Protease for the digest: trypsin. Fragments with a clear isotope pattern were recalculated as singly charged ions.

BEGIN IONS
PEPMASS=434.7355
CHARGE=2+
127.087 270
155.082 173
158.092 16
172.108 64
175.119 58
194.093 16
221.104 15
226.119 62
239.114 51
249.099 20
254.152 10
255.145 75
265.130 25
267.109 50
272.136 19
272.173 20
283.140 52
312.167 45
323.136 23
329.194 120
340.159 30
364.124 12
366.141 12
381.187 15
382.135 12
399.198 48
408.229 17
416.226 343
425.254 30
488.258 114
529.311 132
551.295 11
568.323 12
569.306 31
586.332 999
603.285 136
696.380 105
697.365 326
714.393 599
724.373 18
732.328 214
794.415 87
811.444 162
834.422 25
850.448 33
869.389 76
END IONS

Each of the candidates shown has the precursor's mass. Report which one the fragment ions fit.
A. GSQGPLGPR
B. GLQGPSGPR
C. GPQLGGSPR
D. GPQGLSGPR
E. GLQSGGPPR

D. For the b and y ions, the match counts are 4 for A, 5 for B, 8 for C, 11 for D and 3 for E.

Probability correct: 99%
Fragment assignments:
a2: 127.087
b2: 155.082
y1-NH3: 158.092
y1: 175.119
int PQ: 226.119
a3: 255.145
b3-H2O: 265.130
y2: 272.173
b3: 283.140
y3-NH3: 312.167
b4-NH3: 323.136
y3: 329.194
b4: 340.159
y4-NH3: 399.198
y4: 416.226
y5: 529.311
y6-H2O: 568.323
y6-NH3: 569.306
y6: 586.332
y7-H2O: 696.380
y7-NH3: 697.365
y7: 714.393
y8-NH3: 794.415
y8: 811.444